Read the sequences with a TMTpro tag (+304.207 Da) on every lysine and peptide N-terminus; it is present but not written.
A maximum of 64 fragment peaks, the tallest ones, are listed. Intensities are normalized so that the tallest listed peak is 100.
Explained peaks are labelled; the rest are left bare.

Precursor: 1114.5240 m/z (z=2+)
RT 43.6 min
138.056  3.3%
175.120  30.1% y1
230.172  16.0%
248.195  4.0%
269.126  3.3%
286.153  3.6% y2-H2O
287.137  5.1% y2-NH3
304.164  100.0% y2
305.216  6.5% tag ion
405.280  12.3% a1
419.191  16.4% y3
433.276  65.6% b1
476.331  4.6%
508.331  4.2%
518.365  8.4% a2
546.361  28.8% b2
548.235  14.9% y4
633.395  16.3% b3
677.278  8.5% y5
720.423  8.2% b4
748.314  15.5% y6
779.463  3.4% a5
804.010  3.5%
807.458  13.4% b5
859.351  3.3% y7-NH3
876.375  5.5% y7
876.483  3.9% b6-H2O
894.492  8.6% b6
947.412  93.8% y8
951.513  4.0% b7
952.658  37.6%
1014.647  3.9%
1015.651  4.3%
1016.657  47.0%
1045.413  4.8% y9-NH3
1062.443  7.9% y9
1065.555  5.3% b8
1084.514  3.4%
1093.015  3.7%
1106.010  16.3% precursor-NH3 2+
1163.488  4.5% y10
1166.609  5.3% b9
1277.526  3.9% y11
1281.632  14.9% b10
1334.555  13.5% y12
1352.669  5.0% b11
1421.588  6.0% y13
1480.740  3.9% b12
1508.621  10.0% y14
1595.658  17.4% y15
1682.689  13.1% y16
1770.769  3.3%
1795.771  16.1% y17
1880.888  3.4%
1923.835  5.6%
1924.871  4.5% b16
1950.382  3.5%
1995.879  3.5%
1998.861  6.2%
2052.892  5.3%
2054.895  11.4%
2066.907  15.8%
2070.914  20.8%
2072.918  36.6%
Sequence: QLSSSSGNTDAQAEEDER (99%)
Formula: C81[13C]7H143N25[15N]2O40
Monoisotopic mass: 2227.0161 Da
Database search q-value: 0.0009
Protein: CAP-Gly domain-containing linker protein 1 (Clip1, Q922J3)
Order taken from the database: none

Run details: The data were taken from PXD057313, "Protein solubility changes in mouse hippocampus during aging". organism=Mus musculus. Sample details: run type: fraction series; material: hippocampus; fraction: 14. Proteins were digested with trypsin. Spectra from Orbitrap Exploris 480, fragmentation method HCD.